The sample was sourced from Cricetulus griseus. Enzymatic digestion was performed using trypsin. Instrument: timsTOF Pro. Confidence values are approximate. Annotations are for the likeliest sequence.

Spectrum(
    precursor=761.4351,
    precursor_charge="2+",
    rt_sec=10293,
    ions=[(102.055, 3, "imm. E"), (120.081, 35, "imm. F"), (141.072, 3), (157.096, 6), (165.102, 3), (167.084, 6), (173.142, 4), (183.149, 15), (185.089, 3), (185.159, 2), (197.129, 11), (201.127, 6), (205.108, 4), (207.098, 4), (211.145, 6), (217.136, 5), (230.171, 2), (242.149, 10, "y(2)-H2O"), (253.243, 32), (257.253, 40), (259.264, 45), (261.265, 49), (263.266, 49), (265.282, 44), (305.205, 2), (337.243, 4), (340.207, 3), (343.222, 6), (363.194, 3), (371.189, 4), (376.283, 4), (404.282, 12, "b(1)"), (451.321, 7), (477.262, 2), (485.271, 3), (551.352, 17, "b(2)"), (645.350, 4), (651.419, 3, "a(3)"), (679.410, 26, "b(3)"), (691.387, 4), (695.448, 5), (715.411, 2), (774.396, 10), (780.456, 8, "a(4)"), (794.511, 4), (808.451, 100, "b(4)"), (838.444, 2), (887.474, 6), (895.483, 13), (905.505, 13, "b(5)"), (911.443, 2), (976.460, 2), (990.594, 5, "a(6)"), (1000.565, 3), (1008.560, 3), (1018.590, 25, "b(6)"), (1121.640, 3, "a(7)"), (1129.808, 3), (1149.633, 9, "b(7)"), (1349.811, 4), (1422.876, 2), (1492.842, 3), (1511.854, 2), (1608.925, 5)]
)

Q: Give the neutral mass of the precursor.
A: First m/z − 1.00728, then × 2: 1520.856 Da.

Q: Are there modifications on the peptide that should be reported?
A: Yes, record a TMTpro tag on the N-terminus.

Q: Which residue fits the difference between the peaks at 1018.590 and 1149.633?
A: The gap comes to 131.043. The residue that fits is methionine (M), residue mass 131.040.

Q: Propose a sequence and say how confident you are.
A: [TMTpro]-VFQEPLMLQL
Probability correct: 0.99

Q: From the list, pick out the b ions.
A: b1, b2, b3, b4, b5, b6 and b7.

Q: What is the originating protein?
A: Cathepsin L (LOC100768693, G3INC5), residues 105 to 114.